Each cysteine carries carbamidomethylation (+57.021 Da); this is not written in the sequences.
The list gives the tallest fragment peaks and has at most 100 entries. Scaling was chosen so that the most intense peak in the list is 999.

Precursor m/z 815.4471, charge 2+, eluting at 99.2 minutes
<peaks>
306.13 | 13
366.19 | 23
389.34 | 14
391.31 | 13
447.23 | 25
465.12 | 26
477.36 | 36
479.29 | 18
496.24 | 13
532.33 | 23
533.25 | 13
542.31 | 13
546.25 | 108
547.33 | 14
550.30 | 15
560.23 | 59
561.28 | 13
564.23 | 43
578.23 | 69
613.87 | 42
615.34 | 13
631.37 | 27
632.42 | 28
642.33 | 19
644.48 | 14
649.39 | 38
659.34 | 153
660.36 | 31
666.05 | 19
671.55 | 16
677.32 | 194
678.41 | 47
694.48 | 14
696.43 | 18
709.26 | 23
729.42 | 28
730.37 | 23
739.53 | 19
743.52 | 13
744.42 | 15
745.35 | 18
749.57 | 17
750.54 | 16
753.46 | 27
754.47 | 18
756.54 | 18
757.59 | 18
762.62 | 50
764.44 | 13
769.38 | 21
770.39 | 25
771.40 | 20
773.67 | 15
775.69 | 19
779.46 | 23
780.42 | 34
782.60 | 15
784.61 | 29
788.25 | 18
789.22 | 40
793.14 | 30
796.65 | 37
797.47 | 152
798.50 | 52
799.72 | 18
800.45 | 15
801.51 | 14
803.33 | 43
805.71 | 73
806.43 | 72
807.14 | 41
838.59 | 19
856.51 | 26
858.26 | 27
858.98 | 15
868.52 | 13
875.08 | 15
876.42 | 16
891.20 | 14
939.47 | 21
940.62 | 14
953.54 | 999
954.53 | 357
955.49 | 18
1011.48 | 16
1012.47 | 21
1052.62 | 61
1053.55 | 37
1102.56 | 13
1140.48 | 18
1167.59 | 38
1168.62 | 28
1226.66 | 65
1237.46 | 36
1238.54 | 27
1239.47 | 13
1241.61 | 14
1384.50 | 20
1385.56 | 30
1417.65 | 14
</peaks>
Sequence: VLSYDVPPQEILTR
Confidence: secure, 99%
Modifications: none
Formula: C74H120N18O23
Explained intensity: 53%
Bond coverage: 5 of 13
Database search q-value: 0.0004
Neutral mass: 1628.880 Da
Residues the ladder does not order: V1-Y4, P8-Q9, E10-R14
Fragment matches:
* 631.37 = y5
* 856.51 = y7 +PQ
* 953.54 = y8 +P
* 477.36 = y8(2+)
* 1052.62 = y9 +V
* 1167.59 = y10 +D
* 578.23 = b5
* 677.32 = b6 +V
* 560.23 = b5-H2O
* 659.34 = b6-H2O
* 649.39 = a6
* 806.43 = parent-H2O(2+)
* 561.28 = b5-H2O iso1
* 660.36 = b6-H2O iso1
* 678.41 = b6 iso1
* 954.53 = y8 iso1
* 1053.55 = y9 iso1
* 1168.62 = y10 iso1

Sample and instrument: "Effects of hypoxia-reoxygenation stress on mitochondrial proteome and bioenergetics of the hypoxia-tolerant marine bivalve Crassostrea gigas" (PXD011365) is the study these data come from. organism=Magallana gigas. Sample details: material: gill mitochondria; extract: phosphoprotein-enriched mitochondrial proteins. Peptides were produced with trypsin as the protease. Precursors were fragmented using CID. Fragment masses are of low resolution, good to about 0.5 m/z.